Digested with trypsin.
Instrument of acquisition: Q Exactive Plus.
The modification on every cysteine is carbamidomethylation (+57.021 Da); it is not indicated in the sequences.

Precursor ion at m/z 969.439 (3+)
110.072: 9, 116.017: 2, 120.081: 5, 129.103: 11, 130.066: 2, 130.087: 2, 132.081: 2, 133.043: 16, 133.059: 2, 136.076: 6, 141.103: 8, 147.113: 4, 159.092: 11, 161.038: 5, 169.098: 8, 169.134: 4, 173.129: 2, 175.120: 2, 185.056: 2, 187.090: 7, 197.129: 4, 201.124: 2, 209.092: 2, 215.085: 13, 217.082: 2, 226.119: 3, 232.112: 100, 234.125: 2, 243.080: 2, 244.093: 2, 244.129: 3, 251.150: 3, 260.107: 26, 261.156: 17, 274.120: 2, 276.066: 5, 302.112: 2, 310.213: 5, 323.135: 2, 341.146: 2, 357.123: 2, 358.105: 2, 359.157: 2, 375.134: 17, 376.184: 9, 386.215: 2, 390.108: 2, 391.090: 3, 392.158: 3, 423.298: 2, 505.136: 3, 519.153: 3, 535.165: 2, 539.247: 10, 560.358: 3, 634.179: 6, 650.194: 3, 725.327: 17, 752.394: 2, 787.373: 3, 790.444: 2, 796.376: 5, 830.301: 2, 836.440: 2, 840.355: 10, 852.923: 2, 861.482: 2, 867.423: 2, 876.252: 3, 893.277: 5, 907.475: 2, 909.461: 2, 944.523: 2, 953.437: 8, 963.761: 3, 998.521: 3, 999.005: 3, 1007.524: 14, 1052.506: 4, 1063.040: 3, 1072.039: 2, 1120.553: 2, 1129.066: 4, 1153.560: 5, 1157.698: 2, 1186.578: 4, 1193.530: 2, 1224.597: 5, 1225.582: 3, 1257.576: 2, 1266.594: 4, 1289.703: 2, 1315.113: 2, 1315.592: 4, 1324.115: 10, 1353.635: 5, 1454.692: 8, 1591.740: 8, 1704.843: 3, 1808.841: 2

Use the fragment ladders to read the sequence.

The precursor's neutral mass is 2905.295 Da, given m/z 969.439 and charge 3+.

y series, C-terminal residue first, counted from water plus a proton (19.018):
y1 147.113: +128.095 = K
y2 261.156: +114.043 = N
y3 376.184: +115.028 = D
y4 539.247: +163.063 = Y
y5 725.327: +186.080 = W
y6 840.355: +115.028 = D
y7 953.437: +113.082 = L/I
y8 1052.506: +99.069 = V
y9 1153.560: +101.054 = T
y10 1224.597: +71.037 = A
y11 1353.635: +129.038 = E
y12 1454.692: +101.057 = T
y13 1591.740: +137.048 = H
y14 1704.843: +113.103 = L/I
MH+ - last y ion: 1201.46 = a gap of unknown composition

From the N-terminus, the b series, with one proton (1.007) as its origin:
b2 260.107: +259.100 = a gap that fits C(+57.02) + V, or M + Q (order open)
b3 375.134: +115.027 = D
b4 535.165: +160.031 = C(+57.02)
b5 650.194: +115.029 = D
b7 893.277: +243.083 = a gap that fits D + Q, or E + N, or G + W (order open)

b 893.277 plus y 1704.843 differs from the neutral mass plus two protons by 309.19 = a gap of unknown composition

Result: (259.100 Da)DCD(243.083 Da)(309.19 Da)LHTEATVLDWYDNK, incomplete where a mass is shown. Each L may be isoleucine.

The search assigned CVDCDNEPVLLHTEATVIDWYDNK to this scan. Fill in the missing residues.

C[+57.0215]V accounts for the 259.100 gap (calc. 259.099).
NE accounts for the 243.083 gap (calc. 243.086).
PVL accounts for the 309.19 gap (calc. 309.205).
Calculated mass 2905.290 Da; observed 2905.295 Da.

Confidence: high
Fragment matches:
mz,ion
110.07,imm. H
129.10,y1-H2O
130.09,y1-NH3
133.04,a1
136.08,imm. Y
147.11,y1
159.09,imm. W
169.13,PV-CO internal
173.13,TV-CO internal
197.13,PV internal
201.12,TV internal
232.11,a2
244.09,NE internal
244.13,y2-NH3
251.15,LH internal
260.11,b2
261.16,y2
274.12,DW-CO internal
276.07,DC internal
302.11,DW internal
310.21,PVL internal
323.14,NEP-H2O internal
341.15,NEP internal
357.12,b3-H2O
359.16,y3-NH3
375.13,b3
376.18,y3
390.11,CDN internal
391.09,DCD internal
423.30,PVLL internal
505.14,DCDN internal
519.15,CDNE internal
535.17,b4
539.25,y4
560.36,PVLLH internal
650.19,b5
725.33,y5
787.37,y13-H2O^2
796.38,y13^2
840.36,y6
852.92,y14^2
876.25,b7-NH3
893.28,b7
909.46,y15^2
953.44,y7
963.76,parent-NH3^3
998.52,y17-H2O^2
999.01,y17-NH3^2
1007.52,y17^2
1052.51,y8
1063.04,y18-H2O^2
1072.04,y18^2
1120.55,y19-NH3^2
1129.07,y19^2
1153.56,y9
1186.58,y20^2
1224.60,y10
1257.58,y21-H2O^2
1266.59,y21^2
1315.11,y22-H2O^2
1324.12,y22^2
1353.64,y11
1454.69,y12
1591.74,y13
1704.84,y14